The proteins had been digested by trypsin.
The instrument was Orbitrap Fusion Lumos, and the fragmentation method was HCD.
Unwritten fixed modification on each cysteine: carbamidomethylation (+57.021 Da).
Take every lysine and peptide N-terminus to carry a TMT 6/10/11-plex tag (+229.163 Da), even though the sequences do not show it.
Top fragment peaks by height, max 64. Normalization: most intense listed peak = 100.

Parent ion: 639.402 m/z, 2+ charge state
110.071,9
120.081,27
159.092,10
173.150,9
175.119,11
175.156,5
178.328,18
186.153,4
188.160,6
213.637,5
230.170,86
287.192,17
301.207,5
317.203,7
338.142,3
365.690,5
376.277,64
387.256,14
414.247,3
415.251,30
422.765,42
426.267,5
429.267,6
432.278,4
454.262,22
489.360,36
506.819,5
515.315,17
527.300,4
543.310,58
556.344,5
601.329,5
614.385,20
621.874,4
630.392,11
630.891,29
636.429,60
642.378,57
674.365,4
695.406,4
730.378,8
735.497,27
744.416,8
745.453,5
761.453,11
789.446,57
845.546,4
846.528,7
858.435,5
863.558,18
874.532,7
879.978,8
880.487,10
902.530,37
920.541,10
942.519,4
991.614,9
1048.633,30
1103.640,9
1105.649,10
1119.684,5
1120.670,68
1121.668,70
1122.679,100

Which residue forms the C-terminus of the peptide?
K (lysine).

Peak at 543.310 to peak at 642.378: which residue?
The residue mass of valine (V) is 99.068, which matches the gap of 99.068.

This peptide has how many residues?
Length: 7 residues.

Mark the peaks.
{"whole tag": 230.170, "y1": 376.277, "y3": 636.429, "b3": 543.310, "b5": 789.446, "b4": 642.378, "b6": 902.530, "y2": 489.360, "b2": 415.251, "precursor-NH3 2+": 630.891, "imm F": 120.081, "y4": 735.497, "a4": 614.385, "y5": 863.558, "b1": 287.192, "a3": 515.315, "a2": 387.256, "a5": 761.453, "precursor-H2O 2+": 630.392, "y6": 991.614, "y5-NH3": 846.528, "a6": 874.532, "y5 2+": 432.278}

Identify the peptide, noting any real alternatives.
GQQVFLK (confidence 99%)